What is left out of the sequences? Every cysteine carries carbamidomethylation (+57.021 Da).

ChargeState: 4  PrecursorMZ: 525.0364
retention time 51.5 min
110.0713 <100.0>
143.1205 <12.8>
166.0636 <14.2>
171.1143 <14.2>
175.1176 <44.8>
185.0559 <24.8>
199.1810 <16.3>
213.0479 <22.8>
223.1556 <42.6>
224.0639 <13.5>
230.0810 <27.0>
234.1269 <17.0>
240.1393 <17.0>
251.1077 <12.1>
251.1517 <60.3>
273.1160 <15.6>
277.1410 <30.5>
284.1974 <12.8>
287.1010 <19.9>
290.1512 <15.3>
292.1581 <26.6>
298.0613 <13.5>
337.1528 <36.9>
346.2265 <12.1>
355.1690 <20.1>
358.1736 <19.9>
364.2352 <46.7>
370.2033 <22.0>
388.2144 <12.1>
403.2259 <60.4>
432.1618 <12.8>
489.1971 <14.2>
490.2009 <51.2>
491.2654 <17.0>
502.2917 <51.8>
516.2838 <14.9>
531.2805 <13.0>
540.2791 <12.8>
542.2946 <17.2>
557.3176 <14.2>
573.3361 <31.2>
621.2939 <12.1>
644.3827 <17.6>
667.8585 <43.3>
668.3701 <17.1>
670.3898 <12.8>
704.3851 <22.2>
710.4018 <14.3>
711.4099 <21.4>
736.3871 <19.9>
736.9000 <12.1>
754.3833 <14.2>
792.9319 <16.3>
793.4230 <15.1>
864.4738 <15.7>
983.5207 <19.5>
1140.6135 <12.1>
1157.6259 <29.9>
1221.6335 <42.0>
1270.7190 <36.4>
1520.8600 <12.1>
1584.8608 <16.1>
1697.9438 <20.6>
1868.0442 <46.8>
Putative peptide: DNGLLLHIHRAM(ox)HAVIDR
Posterior probability: 99%
Modified residues: oxidation on M12
Molecular formula: C90H149N31O25S
Error: +4.9 ppm
Bond coverage: 13 of 17
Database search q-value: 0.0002
From protein: Ribulose bisphosphate carboxylase large chain (rbcL, O03042)
Residues: 286-303
Species: Arabidopsis thaliana
Order taken from the database: D1-N2, H9-M12
Peak annotations: imm(H) = 110.0713 | internal-GL = 171.1143 | y1 = 175.1176 | b2-NH3 = 213.0479 | internal-LH-CO = 223.1556 | b2 = 230.0810 | internal-LH = 251.1517 | y2-NH3 = 273.1160 | internal-GLL = 284.1974 | b3 = 287.1010 | y2 = 290.1512 | internal-LLH = 364.2352 | y3 = 403.2259 | y12 3+ = 491.2654 | y4 = 502.2917 | y5 = 573.3361 | y11 2+ = 667.8585 | y6 = 710.4018 | y12 2+ = 736.3871 | b13-NH3 2+ = 754.3833 | y13 2+ = 792.9319 | y8-CH4SO = 864.4738 | y10-CH4SO = 1157.6259 | y10 = 1221.6335 | y11-CH4SO = 1270.7190 | y13-CH4SO = 1520.8600 | y13 = 1584.8608 | y14 = 1697.9438 | y16 = 1868.0442

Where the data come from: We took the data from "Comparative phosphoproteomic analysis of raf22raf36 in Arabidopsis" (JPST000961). Organism: Arabidopsis thaliana. Protease: trypsin. Instrument: TripleTOF 5600.